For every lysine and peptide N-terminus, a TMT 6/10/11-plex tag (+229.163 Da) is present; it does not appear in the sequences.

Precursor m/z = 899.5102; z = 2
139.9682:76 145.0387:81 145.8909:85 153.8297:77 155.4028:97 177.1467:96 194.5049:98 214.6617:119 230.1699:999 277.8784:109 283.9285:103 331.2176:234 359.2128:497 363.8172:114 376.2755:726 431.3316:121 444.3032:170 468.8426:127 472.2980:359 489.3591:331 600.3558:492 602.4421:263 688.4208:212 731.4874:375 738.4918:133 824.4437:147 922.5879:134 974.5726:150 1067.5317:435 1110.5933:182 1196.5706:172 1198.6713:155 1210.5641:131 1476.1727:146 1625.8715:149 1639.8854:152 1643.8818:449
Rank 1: ELQAH[Oxidation]GADELLK
Confidence: 0.75
Lower-ranked matches: none of these (0.25)
Annotation: 230.17 is cleaved tag; 331.22 is a1; 359.21 is b1; 376.28 is y1; 444.30 is a2; 472.30 is b2; 489.36 is y2; 600.36 is b3; 602.44 is y3; 731.49 is y4; 824.44 is b5; 974.57 is y7; 1067.53 is b8; 1110.59 is y8-17; 1196.57 is b9; 1198.67 is y9

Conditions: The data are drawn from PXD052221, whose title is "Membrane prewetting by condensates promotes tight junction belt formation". The sample under study is from Canis lupus familiaris. The sample: strain: MDCK-II. Proteins were subjected to digestion with trypsin. Instrument | Orbitrap Fusion Lumos.